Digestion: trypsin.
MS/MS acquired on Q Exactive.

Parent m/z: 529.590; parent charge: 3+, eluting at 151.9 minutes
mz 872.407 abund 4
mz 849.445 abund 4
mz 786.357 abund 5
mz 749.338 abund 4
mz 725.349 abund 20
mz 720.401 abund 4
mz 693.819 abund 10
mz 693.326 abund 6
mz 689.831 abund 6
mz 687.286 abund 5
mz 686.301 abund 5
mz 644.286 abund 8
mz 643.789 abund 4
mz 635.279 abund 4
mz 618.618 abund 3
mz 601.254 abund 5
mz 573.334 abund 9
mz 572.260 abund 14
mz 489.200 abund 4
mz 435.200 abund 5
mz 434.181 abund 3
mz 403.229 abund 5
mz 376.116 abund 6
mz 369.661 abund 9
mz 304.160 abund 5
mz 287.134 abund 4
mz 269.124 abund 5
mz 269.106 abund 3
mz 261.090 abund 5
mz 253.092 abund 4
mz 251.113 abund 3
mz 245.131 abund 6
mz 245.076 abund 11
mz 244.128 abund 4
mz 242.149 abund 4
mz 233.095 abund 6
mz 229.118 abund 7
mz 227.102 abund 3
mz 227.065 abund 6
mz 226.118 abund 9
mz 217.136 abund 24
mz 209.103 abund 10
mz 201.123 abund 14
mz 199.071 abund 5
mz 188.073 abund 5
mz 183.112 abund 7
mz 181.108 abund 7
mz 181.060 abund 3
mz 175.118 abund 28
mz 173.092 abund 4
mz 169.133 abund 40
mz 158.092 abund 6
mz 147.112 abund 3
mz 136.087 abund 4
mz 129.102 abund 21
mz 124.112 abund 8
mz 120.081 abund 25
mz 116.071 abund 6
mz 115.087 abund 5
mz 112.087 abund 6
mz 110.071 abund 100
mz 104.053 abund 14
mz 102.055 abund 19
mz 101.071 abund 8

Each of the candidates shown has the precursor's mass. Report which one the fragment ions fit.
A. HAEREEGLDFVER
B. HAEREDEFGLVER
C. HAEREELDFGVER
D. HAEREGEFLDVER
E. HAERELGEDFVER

Choose B, HAEREDEFGLVER. How many b and y ions match? 6 for A, 11 for B, 6 for C, 6 for D and 6 for E.

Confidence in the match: near certain, 99%
Fragment matches: y1 at 175.118 | y2 at 304.160 | y3 at 403.229 | y5 at 573.334 | y6 at 720.401 | y7 at 849.445 | y11^2 at 689.831 | y12^2 at 725.349 | b2 at 209.103 | b6^2 at 369.661 | b7^2 at 434.181 | y1-17 at 158.092 | y2-17 at 287.134 | a2 at 181.108 | internal VE-28 at 201.123 | internal ED-18 at 227.065 | internal VE at 229.118 | internal ED at 245.076 | immonium E at 102.055 | immonium H at 110.071 | immonium R-17 at 112.087 | immonium F at 120.081
Likely also present: LMEDLQVEEDKVNHMER, charge 4, m/z 529.50; its peaks: b2 at 245.131 | y3 at 435.200 | b4 at 489.200 | y4 at 572.260 | y5 at 686.301